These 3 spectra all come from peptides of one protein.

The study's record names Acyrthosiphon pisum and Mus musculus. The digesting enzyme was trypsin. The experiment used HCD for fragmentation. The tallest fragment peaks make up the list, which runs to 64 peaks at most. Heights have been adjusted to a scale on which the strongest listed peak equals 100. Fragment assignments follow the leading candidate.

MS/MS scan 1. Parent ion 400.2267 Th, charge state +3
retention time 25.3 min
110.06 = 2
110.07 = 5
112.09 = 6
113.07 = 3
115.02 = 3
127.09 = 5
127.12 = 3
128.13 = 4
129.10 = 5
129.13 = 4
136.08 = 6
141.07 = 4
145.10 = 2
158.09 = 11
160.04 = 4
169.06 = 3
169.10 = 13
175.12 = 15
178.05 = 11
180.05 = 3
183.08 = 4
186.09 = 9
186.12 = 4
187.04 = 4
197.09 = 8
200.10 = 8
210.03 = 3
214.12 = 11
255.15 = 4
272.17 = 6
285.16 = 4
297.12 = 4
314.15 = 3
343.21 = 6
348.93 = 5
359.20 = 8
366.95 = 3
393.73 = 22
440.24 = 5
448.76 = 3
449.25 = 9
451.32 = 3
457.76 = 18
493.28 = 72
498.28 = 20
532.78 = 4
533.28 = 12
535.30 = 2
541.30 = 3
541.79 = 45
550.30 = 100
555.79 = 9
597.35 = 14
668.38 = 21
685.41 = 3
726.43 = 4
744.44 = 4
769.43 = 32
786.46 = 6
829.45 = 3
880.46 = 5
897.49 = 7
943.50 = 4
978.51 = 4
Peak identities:
m/z 112.09: immonium R-NH3
m/z 158.09: y1-NH3
m/z 175.12: y1
m/z 186.09: internal-NA
m/z 186.12: a2
m/z 197.09: b2-NH3
m/z 200.10: internal-AQ
m/z 214.12: b2
m/z 255.15: y2-NH3
m/z 272.17: y2
m/z 285.16: b3
m/z 314.15: internal-NAQ
m/z 343.21: y6²⁺
m/z 359.20: y3
m/z 393.73: y7²⁺
m/z 448.76: y8-H2O²⁺
m/z 449.25: y8-NH3²⁺
m/z 457.76: y8²⁺
m/z 493.28: y9²⁺
m/z 498.28: y4-NH3
m/z 541.30: y10-H2O²⁺
m/z 541.79: y10-NH3²⁺
m/z 550.30: y10²⁺
m/z 597.35: y5-NH3
m/z 668.38: y6-NH3
m/z 685.41: y6
m/z 769.43: y7-NH3
m/z 786.46: y7
m/z 897.49: y8-NH3
Matches: {"VNAQTAVRSPR": 0.99}

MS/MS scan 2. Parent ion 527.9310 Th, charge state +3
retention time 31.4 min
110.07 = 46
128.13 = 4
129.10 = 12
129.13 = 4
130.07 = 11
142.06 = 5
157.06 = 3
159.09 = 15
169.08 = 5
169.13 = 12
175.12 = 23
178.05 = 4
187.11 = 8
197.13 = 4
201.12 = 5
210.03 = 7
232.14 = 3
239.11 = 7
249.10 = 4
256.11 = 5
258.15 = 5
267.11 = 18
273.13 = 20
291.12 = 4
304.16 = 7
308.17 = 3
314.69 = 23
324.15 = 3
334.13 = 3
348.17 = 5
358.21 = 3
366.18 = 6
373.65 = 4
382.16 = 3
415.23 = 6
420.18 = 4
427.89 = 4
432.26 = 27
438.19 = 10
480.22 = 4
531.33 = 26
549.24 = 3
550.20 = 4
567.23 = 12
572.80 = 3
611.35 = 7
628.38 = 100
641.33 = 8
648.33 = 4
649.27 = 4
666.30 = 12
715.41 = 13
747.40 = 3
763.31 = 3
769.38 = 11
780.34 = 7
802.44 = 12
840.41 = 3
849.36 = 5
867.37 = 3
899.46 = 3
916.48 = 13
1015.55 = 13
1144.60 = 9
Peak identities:
m/z 110.07: immonium H
m/z 159.09: immonium W
m/z 169.13: internal-PV-CO
m/z 175.12: y1
m/z 197.13: internal-PV
m/z 239.11: internal-HE-CO
m/z 249.10: internal-HE-H2O
m/z 258.15: internal-KE
m/z 267.11: internal-HE
m/z 273.13: a2
m/z 304.16: y2
m/z 314.69: y5²⁺
m/z 324.15: internal-WH
m/z 348.17: internal-HEV-H2O
m/z 358.21: y6²⁺
m/z 366.18: internal-HEV
m/z 382.16: b6-NH3²⁺
m/z 415.23: y3-NH3
m/z 420.18: b3-H2O
m/z 427.89: y11³⁺
m/z 432.26: y3
m/z 438.19: b3
m/z 480.22: internal-HEVN
m/z 531.33: y4
m/z 550.20: b4-NH3
m/z 567.23: b4
m/z 572.80: y10²⁺
m/z 611.35: y5-NH3
m/z 628.38: y5
m/z 641.33: y11²⁺
m/z 649.27: b5-NH3
m/z 666.30: b5
m/z 715.41: y6
m/z 763.31: b6-NH3
m/z 780.34: b6
m/z 802.44: y7
m/z 849.36: b7-H2O
m/z 867.37: b7
m/z 899.46: y8-NH3
m/z 916.48: y8
m/z 1015.55: y9
m/z 1144.60: y10
Matches: {"NWHEVNSSPVKER": 0.99}

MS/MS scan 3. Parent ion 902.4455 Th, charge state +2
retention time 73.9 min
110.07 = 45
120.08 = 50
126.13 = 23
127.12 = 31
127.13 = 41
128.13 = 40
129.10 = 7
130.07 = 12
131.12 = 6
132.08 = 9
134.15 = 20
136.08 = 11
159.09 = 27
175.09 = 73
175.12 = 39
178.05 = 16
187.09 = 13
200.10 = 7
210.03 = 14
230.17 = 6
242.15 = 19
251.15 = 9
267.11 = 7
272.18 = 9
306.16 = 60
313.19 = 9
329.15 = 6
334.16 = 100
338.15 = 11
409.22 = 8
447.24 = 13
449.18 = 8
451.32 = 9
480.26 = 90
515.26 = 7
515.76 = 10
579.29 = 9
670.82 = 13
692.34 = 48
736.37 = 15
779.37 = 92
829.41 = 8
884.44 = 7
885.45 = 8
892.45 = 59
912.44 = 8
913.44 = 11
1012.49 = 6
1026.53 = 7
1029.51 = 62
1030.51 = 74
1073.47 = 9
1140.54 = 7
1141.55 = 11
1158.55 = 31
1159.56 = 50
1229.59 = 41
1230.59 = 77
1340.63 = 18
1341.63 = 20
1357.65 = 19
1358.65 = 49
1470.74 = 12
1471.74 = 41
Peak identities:
m/z 110.07: immonium H
m/z 120.08: immonium F
m/z 159.09: immonium W
m/z 175.12: y1
m/z 200.10: internal-QA
m/z 242.15: internal-LQ
m/z 251.15: internal-HL
m/z 267.11: internal-EH
m/z 306.16: a2
m/z 313.19: internal-LQA
m/z 329.15: internal-QAE
m/z 334.16: b2
m/z 338.15: internal-AEH
m/z 409.22: y3
m/z 447.24: b3
m/z 480.26: y4
m/z 515.26: y9²⁺
m/z 670.82: y12-NH3²⁺
m/z 692.34: y6
m/z 779.37: y7
m/z 884.44: a7
m/z 885.45: a7 M+1
m/z 892.45: y8
m/z 912.44: b7
m/z 1012.49: y9-NH3
m/z 1029.51: y9
m/z 1030.51: y9 M+1
m/z 1140.54: y10-H2O
m/z 1158.55: y10
m/z 1229.59: y11
m/z 1340.63: y12-NH3
m/z 1341.63: y12-NH3 M+1
m/z 1357.65: y12
m/z 1470.74: y13
Matches: {"FWLQAEHLSPDASFR": 0.99}

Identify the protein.
Myomesin 2 (Myom2, Q14BI5, Mus musculus).

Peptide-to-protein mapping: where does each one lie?
VNAQTAVRSPR (559-569), NWHEVNSSPVKER (756-768), FWLQAEHLSPDASFR (1034-1048).

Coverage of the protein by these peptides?
Of the 1463 residues in the protein, the peptides cover 39, or 3%.